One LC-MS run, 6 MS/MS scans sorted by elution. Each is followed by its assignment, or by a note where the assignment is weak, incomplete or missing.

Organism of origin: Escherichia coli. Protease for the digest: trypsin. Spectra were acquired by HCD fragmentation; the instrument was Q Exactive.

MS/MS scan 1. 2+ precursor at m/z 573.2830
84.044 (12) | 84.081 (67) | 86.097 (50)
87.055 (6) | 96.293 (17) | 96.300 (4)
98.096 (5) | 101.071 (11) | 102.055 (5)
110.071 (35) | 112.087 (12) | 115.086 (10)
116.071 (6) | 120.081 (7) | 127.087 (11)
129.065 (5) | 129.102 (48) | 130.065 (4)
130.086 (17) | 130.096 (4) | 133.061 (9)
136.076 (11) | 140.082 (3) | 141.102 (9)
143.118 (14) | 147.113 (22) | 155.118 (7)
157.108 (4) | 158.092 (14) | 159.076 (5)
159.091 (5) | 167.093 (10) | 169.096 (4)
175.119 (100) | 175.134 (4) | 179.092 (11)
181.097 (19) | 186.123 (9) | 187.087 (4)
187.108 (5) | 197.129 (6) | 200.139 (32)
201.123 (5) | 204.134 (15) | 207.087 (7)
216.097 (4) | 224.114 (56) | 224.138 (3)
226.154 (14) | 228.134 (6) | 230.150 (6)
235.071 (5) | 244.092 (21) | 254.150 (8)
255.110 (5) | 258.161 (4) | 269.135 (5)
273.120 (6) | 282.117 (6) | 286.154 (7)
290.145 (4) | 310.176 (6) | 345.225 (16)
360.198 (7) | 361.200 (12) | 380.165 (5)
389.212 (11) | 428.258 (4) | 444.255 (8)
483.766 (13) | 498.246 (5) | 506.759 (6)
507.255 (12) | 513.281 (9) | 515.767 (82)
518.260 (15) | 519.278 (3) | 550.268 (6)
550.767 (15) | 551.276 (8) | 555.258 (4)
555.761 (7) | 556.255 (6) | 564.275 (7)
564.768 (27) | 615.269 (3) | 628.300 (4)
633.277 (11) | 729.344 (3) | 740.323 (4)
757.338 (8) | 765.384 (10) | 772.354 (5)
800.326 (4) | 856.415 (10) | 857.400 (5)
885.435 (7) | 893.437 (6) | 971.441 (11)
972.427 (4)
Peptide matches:
* N[Deamidated]QLRDEVDR (very high)
Calculated monoisotopic mass: 1144.5473 Da | Protein's organism: Escherichia coli
Assigned peaks: 84.044 (imm(E-H2O)), 86.097 (imm(L/I)), 101.071 (imm(Q)), 102.055 (imm(E)), 112.087 (imm(R-NH3)), 157.108 (y1-H2O), 158.092 (y1-NH3), 175.119 (y1), 216.097 (a2), 244.092 (b2), 273.120 (y2-NH3), 290.145 (y2), 389.212 (y3), 506.759 (y8-H2O²⁺), 507.255 (y8-NH3²⁺), 513.281 (b4), 515.767 (y8²⁺), 518.260 (y4), 564.275 (parent-H2O²⁺), 564.768 (parent-NH3²⁺), 615.269 (y5-H2O), 628.300 (b5), 633.277 (y5), 740.323 (b6-NH3), 757.338 (b6), 772.354 (y6-NH3), 856.415 (b7), 885.435 (y7-NH3), 971.441 (b8)

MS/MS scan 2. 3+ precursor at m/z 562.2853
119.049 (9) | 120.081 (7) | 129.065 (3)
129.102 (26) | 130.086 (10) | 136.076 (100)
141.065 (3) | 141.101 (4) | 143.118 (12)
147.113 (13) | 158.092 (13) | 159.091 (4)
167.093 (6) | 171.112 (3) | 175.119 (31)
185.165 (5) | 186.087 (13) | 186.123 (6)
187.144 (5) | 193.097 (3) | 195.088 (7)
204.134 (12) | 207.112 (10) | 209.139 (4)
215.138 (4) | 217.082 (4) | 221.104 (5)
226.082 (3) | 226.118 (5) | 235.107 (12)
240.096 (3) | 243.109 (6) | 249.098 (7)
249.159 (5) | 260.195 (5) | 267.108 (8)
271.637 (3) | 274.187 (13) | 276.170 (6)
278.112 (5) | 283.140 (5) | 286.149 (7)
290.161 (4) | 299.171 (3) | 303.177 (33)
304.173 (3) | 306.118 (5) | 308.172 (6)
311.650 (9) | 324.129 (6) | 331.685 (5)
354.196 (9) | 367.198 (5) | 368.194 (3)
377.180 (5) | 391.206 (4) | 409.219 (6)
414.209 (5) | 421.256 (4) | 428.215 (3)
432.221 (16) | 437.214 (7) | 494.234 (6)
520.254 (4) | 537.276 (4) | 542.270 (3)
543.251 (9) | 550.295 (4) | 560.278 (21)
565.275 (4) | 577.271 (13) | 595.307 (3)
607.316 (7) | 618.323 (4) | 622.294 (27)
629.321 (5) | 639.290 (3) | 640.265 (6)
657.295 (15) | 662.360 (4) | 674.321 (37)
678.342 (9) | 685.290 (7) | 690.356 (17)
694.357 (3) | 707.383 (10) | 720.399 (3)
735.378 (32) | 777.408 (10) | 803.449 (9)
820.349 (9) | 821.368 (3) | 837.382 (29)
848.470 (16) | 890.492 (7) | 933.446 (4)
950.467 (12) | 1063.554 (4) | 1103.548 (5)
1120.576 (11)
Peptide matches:
* [Carbamidomethyl]-AGIEHGLLYNQEQR (high)
Calculated monoisotopic mass: 1683.8329 Da | Protein's organism: Escherichia coli
Assigned peaks: 129.065 (b1), 136.076 (imm(Y)), 143.118 (internal-GI-CO), 158.092 (a2), 167.093 (internal-HG-CO), 171.112 (internal-GI), 175.119 (y1), 186.087 (b2), 195.088 (internal-HG), 243.109 (internal-NQ), 249.098 (internal-EH-H2O), 267.108 (internal-EH), 271.637 (y4-H2O²⁺), 278.112 (internal-YN), 283.140 (b5²⁺), 286.149 (y2-NH3), 299.171 (b3), 303.177 (y2), 306.118 (internal-EHG-H2O), 308.172 (internal-HGL), 311.650 (b6²⁺), 324.129 (internal-EHG), 368.194 (b7²⁺), 414.209 (y3-H2O), 421.256 (internal-HGLL), 428.215 (b4), 432.221 (y3), 437.214 (internal-GIEH), 537.276 (a5), 542.270 (y4-H2O), 543.251 (y4-NH3), 560.278 (y4), 565.275 (b5), 622.294 (b6), 629.321 (y10²⁺), 657.295 (y5-NH3), 674.321 (y5), 707.383 (a7), 735.378 (b7), 820.349 (y6-NH3), 837.382 (y6), 848.470 (b8), 933.446 (y7-NH3), 950.467 (y7), 1063.554 (y8), 1103.548 (y9-NH3), 1120.576 (y9)

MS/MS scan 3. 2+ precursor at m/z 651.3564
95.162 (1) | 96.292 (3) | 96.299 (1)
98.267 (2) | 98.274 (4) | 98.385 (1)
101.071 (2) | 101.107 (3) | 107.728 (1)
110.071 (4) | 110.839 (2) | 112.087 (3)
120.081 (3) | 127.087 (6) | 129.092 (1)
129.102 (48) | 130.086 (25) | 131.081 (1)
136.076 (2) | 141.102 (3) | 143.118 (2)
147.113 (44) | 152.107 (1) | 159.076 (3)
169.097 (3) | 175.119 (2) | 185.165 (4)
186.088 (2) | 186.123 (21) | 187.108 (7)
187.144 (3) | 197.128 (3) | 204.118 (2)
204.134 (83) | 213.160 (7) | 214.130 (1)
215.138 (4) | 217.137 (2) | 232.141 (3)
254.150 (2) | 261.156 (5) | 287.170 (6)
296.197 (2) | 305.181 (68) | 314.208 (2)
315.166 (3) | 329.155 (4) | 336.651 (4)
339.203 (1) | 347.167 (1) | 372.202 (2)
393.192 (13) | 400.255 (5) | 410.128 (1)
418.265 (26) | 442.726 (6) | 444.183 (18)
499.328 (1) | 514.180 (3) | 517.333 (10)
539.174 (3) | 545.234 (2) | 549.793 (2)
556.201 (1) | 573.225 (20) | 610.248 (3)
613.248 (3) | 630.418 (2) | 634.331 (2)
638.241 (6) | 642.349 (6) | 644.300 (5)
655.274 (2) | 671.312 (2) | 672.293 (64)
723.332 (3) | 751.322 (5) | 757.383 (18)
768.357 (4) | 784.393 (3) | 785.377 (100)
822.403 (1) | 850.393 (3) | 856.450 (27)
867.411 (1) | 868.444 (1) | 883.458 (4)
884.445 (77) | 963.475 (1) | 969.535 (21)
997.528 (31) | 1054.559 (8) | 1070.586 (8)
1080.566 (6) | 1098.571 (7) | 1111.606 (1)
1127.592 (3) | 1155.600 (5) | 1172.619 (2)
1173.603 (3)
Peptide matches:
* [Carbamidomethyl]-RDDEVIVLTGK (low)
* RD[Carbamidomethyl]DEVIVLTGK (very low)
Assigned peaks, assuming the first: 101.107 (imm(K)), 112.087 (imm(R-NH3)), 129.102 (y1-H2O), 130.086 (y1-NH3), 131.081 (internal-TG-CO), 147.113 (y1), 159.076 (internal-TG), 185.165 (internal-VI-CO), 186.123 (y2-H2O), 187.108 (y2-NH3), 187.144 (internal-LT-CO), 197.128 (internal-LT-H2O), 204.134 (y2), 213.160 (internal-VI), 214.130 (b1), 215.138 (internal-LT), 287.170 (y3-H2O), 296.197 (internal-VLT-H2O), 305.181 (y3), 314.208 (internal-VLT), 329.155 (b2), 336.651 (b5²⁺), 393.192 (b6²⁺), 400.255 (y4-H2O), 418.265 (y4), 442.726 (b7²⁺), 444.183 (b3), 517.333 (y5), 545.234 (a4), 549.793 (b9²⁺), 556.201 (b4-NH3), 573.225 (b4), 630.418 (y6), 642.349 (parent-H2O²⁺), 644.300 (a5), 672.293 (b5), 757.383 (a6), 768.357 (b6-NH3), 785.377 (b6), 856.450 (a7), 867.411 (b7-NH3), 884.445 (b7), 969.535 (a8), 997.528 (b8), 1070.586 (a9), 1080.566 (b9-H2O), 1098.571 (b9), 1155.600 (b10)

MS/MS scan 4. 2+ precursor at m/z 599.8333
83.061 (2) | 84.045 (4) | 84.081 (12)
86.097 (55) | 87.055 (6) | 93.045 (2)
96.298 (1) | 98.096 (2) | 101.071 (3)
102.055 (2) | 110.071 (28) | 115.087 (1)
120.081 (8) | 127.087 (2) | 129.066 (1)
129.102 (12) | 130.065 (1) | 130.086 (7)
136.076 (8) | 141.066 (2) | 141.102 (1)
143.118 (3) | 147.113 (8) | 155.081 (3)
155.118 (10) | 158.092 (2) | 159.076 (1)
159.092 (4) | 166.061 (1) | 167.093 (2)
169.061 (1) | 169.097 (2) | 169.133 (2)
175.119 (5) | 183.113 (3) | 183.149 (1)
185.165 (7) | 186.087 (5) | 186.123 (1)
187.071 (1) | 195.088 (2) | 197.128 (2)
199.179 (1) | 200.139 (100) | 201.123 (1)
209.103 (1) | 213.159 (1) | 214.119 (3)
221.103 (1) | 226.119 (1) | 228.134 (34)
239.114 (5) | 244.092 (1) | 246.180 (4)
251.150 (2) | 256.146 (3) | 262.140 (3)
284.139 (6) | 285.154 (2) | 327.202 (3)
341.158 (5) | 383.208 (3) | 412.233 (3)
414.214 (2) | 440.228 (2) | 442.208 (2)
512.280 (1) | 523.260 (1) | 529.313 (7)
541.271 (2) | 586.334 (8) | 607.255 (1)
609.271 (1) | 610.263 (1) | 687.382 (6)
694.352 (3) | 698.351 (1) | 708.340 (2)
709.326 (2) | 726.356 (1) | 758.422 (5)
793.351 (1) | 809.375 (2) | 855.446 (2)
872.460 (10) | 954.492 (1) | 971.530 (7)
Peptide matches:
* [Carbamidomethyl]-GLVNATGPWVK (moderate)
Assigned peaks: 84.081 (imm(K-NH3)), 86.097 (imm(L/I)), 87.055 (a1), 127.087 (internal-GP-CO), 129.102 (y1-H2O), 130.086 (y1-NH3), 141.066 (internal-TG-H2O), 147.113 (y1), 155.081 (internal-GP), 158.092 (internal-NA-CO), 159.076 (internal-TG), 159.092 (imm(W)), 185.165 (internal-LV-CO), 186.087 (internal-NA), 186.123 (internal-VN-CO), 200.139 (a2), 213.159 (internal-LV), 214.119 (internal-VN), 228.134 (b2), 246.180 (y2), 256.146 (internal-PW-CO), 284.139 (internal-PW), 285.154 (internal-VNA), 327.202 (b3), 341.158 (internal-GPW), 383.208 (internal-PWV), 440.228 (internal-GPWV), 442.208 (internal-TGPW), 512.280 (b5), 529.313 (y4), 586.334 (y5), 687.382 (y6), 758.422 (y7), 872.460 (y8), 971.530 (y9)

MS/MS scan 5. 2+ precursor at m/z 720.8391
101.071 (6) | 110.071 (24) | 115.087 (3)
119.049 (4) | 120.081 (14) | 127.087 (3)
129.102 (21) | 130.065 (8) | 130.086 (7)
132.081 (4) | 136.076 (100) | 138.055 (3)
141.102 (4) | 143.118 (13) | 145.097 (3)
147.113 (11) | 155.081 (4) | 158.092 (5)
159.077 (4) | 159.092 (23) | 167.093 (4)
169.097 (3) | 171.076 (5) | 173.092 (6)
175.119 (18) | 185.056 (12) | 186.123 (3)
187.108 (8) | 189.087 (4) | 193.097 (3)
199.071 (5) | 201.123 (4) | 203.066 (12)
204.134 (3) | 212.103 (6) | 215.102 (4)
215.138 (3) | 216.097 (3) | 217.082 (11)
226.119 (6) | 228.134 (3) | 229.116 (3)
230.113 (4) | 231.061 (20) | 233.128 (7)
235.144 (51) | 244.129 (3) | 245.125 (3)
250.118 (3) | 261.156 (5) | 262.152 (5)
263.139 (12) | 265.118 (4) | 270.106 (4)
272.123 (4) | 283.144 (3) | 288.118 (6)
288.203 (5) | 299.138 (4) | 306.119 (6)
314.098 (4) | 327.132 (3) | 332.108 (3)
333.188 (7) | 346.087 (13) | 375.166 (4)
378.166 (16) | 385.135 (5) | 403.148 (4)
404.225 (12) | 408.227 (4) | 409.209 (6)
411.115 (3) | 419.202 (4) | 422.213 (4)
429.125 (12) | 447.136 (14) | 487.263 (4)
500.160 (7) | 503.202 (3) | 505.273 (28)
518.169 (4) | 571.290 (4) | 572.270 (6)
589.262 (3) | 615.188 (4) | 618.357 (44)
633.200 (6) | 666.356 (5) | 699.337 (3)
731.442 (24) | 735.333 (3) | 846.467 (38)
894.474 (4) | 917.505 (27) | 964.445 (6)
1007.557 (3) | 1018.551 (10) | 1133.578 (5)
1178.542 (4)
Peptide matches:
* YVDVGATYYFN[Deamidated]K (low)
Assigned peaks: 120.081 (imm(F)), 129.102 (y1-H2O), 130.086 (y1-NH3), 136.076 (imm(Y)), 147.113 (y1), 212.103 (internal-GAT-H2O), 228.134 (internal-VGA), 230.113 (internal-GAT), 235.144 (a2), 244.129 (y2-H2O), 245.125 (b2-H2O), 263.139 (b2), 272.123 (internal-DVG), 378.166 (b3), 409.209 (y3), 572.270 (y4), 735.333 (y5), 964.445 (y8), 1178.542 (y10)

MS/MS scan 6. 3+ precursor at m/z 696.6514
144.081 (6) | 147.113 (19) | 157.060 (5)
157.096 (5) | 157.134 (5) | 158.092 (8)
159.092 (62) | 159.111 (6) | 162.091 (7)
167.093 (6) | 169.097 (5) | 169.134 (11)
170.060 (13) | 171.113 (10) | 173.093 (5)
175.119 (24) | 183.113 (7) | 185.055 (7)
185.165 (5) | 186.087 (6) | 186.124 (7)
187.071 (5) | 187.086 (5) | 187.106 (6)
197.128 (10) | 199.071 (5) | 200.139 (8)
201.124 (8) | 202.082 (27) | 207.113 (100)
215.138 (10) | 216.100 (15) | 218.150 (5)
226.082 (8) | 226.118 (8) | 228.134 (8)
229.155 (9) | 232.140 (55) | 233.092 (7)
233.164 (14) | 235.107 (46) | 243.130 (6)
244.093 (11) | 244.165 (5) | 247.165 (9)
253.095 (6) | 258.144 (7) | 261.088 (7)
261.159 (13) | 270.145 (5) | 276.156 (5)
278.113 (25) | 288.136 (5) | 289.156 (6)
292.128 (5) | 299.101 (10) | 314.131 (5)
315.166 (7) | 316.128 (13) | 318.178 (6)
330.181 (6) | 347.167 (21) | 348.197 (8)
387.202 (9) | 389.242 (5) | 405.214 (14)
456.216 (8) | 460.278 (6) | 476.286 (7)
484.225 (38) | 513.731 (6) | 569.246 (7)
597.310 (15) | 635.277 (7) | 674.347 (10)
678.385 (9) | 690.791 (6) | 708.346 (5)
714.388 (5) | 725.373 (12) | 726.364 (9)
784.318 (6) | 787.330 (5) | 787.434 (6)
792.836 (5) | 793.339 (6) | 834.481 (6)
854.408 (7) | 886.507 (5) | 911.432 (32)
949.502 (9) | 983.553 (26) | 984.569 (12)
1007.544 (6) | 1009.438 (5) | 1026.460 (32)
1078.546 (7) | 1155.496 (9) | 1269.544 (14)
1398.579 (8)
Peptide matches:
* SFLGVWENEN[Deamidated]GEQIHDGR (very high)
Calculated monoisotopic mass: 2086.9344 Da | Protein's organism: Escherichia coli
Assigned peaks: 157.096 (internal-GV), 158.092 (y1-NH3), 159.092 (imm(W)), 171.113 (internal-LG), 175.119 (y1), 187.071 (internal-GE), 207.113 (a2), 216.100 (internal-EN-CO), 226.082 (internal-EN-H2O), 232.140 (y2), 233.164 (internal-FL-CO), 235.107 (b2), 244.093 (internal-EN), 253.095 (internal-HD), 261.159 (internal-FL), 288.136 (internal-WE-CO), 316.128 (internal-WE), 318.178 (internal-FLG), 330.181 (b3-H2O), 347.167 (y3), 387.202 (b4-H2O), 405.214 (b4), 456.216 (y8²⁺), 484.225 (y4), 513.731 (y9²⁺), 569.246 (y10-H2O²⁺), 597.310 (y5), 635.277 (y11²⁺), 690.791 (y12-H2O²⁺), 708.346 (y6-NH3), 725.373 (y6), 784.318 (y13-NH3²⁺), 792.836 (y13²⁺), 793.339 (y13²⁺ 13C), 854.408 (y7), 911.432 (y8), 1009.438 (y9-NH3), 1026.460 (y9), 1155.496 (y10), 1269.544 (y11), 1398.579 (y12)